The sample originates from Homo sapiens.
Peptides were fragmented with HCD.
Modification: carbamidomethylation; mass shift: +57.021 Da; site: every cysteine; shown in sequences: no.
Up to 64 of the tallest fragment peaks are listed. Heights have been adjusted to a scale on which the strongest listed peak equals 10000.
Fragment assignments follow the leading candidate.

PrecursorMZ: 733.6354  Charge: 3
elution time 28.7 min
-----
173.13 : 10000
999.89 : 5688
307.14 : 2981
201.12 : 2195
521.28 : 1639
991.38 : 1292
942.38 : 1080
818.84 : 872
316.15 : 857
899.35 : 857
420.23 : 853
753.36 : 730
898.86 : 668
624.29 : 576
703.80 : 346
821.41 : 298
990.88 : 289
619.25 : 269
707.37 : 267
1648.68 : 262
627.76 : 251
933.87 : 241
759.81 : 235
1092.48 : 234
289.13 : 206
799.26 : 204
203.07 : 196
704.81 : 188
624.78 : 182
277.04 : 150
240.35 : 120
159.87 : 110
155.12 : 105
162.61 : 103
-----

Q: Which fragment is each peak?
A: y2 = 307.14; y3 = 420.23; y4 = 521.28; y6 = 707.37; y7 = 821.41; y11++ = 703.80; y13++ = 818.84; y14++ = 898.86; y15++ = 942.38; y16++ = 999.89; b2 = 201.12; b3 = 316.15; y2-H2O = 289.13; y9-NH3 = 1092.48; y12-NH3++ = 759.81; y15-NH3++ = 933.87; y16-H2O++ = 990.88; y16-NH3++ = 991.38; a2 = 173.13; int. DS = 203.07; y14++ iso1 = 899.35

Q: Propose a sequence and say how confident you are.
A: TVDSCTECHCQNSVTICK
Reliability: confident

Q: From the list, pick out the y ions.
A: y2, y3, y4, y6, y7, y11, y13, y14, y15 and y16.

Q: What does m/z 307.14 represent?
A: The peak at m/z 307.14 belongs to y2, i.e. the last 2 residues (CK), charge 1+.

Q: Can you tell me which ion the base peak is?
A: That peak, m/z 173.13, is a2: the first 2 residues (TV), charge 1+, minus CO.

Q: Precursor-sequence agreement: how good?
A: m/z (calc) = 733.6360; error = -0.8 ppm.